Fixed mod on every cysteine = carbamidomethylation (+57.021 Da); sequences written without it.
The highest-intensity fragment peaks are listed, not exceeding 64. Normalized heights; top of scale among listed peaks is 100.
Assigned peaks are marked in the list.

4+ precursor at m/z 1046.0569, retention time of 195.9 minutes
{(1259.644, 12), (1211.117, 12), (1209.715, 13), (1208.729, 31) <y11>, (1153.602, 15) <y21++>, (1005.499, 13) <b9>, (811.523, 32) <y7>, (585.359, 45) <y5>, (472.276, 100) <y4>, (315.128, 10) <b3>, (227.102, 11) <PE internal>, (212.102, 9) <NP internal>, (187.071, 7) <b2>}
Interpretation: GEQVPHPFIGIQMITLNPEIAKENNSDPNSVLILPEVK (prob. 0.60); something else (prob. 0.40)

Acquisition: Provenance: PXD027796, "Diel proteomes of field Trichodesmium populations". Sample details: organism: Trichodesmium; material: colonies of mixed morphology; setting: open ocean surface, subtropical Atlantic; extract: SDS protein extract, tryptic digest. Protease for the digest: trypsin. MS instrument: Q Exactive HF.